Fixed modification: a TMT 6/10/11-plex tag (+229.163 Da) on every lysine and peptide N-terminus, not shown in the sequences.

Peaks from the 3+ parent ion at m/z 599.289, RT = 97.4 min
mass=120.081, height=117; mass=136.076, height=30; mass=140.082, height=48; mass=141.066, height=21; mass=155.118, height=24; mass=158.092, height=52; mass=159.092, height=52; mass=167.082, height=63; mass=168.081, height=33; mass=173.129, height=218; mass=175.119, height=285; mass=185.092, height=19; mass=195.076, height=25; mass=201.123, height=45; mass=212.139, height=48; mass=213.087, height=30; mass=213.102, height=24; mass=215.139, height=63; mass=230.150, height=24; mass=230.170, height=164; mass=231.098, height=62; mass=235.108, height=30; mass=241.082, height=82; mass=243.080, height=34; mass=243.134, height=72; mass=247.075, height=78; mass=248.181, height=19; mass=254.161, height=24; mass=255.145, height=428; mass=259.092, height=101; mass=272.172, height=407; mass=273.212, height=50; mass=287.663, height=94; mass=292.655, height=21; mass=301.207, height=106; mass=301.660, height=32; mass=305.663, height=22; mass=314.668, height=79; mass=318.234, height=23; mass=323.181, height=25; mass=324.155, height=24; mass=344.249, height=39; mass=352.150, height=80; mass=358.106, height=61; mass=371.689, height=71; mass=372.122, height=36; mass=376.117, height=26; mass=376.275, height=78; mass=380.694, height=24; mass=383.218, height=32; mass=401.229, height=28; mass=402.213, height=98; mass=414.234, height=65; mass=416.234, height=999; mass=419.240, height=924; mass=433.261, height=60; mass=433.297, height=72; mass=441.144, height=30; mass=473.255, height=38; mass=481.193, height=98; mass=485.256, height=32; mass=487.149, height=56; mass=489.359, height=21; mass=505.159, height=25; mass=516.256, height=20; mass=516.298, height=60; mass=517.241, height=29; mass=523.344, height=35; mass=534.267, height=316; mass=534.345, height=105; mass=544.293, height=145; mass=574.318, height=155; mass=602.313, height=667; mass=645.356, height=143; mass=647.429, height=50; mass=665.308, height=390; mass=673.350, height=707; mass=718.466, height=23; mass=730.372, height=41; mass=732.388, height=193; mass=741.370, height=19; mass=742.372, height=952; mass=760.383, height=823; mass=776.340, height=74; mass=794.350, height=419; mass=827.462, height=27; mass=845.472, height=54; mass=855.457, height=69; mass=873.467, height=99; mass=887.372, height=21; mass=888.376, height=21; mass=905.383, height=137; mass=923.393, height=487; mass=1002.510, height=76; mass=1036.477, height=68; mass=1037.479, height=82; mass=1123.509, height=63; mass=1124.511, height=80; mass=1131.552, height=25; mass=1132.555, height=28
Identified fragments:
b2: 416.234
b5-18: 742.372
y3: 419.240
b5: 760.383
b4: 673.350
b3: 602.313
y7: 923.393
y2-17: 255.145
y6: 794.350
y2: 272.172
y5: 665.308
y4: 534.267
y1: 175.119
int(SI-28): 173.129
a5: 732.388
tag ion: 230.170
a3: 574.318
a4: 645.356
y7-18: 905.383
imm F: 120.081
b1: 301.207
int(EE): 259.092
b6: 873.467
y3-17: 402.213
int(EE-18): 241.082
y8 iso1: 1037.479
y9 iso1: 1124.511
int(MD): 247.075
b7: 1002.510
y6-18: 776.340
int(IE): 243.134
b6-18: 855.457
y8: 1036.477
y9: 1123.509
int(IE-28): 215.139
int(EE-28): 231.098
int(EMD-18): 358.106
a6: 845.472
y1-17: 158.092
imm W: 159.092
a1: 273.212
int(SI): 201.123
y4-17: 517.241
y3-18: 401.229
b8 iso1: 1132.555
int(EMD): 376.117
b8: 1131.552
int(EEMD): 505.159
y5-18^2: 324.155
y2-18: 254.161
y4-18: 516.256
Proposed sequence: ADWASIEEMDFPR
ID confidence: confident
Modified residues: only the fixed ones
Formula: C77[13C]4H119N18[15N]O25S
Calculated monoisotopic mass: 1794.8450 Da
Explained intensity: 83%
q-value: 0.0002
Organism: Drosophila melanogaster
Residues whose order the peaks leave open: none

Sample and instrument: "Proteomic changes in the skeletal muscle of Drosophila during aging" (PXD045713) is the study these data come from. Sample species: Drosophila melanogaster. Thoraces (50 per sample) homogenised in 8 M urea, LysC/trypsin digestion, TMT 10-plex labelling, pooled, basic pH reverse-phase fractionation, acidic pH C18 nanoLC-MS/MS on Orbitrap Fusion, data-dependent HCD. Sample details: run type: fraction series; strain: w1118; material: thorax (skeletal muscle), male; mixed conditions: age 1 week and 8 weeks; fraction: 11. Peptides were generated by digestion with trypsin. MS instrument: Orbitrap Fusion | fragmentation: HCD.